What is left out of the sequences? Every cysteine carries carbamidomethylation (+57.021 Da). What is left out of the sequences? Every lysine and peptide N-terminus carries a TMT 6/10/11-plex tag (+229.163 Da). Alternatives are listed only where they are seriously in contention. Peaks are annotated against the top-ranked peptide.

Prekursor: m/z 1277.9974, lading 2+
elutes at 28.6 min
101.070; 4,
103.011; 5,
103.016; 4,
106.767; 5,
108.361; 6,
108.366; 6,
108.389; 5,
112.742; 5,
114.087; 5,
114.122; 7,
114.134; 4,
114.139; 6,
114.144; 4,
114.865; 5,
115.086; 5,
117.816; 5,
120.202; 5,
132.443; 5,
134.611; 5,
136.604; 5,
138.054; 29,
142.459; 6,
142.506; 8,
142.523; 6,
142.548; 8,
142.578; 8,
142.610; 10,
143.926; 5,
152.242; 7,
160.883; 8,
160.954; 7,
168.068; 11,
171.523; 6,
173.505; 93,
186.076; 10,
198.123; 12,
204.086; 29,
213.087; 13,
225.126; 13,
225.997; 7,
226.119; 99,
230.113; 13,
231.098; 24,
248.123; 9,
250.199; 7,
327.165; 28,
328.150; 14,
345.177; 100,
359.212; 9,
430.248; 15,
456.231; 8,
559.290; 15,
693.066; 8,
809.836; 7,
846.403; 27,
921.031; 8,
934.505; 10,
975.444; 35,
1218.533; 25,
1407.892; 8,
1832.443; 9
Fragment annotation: y2 248.123, y3 345.177, b1 359.212, b2 430.248, b3 559.290, b6 846.403, b7 975.444, b10 1218.533, y2-H2O 230.113, y2-NH3 231.098, y3-H2O 327.165, y3-NH3 328.150, Q immonium 101.070
Match: EAEGTEEGGEEEDDEEMDPQT, fairly confident, 90%
Modifications: only the fixed ones | Calculated mass: 2553.9864 Da | Bonds covered: 8 of 20 | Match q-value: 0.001 | Source protein: Neurosecretory protein VGF (VGF, O15240) | Location: 431-451 | Peptide ends: one end was not made by the enzyme | Stretches of unproven order: G4-E6, G8-E10, E11-D18, Q20-T21

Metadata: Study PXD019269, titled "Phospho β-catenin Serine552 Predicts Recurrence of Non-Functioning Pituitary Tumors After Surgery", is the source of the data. The material is from Homo sapiens. Experimental condition: material: pituitary tumour tissue; clinical group: non-functioning pituitary tumour; extract: TiO2 phosphopeptide enrichment; tmt channels: non-invasive/non-recurrent (126), invasive (127, 129), recurrent (130); fraction: bRPLC fraction 2. Enzyme used for proteolysis: trypsin. Data were collected with HCD fragmentation on LTQ Orbitrap.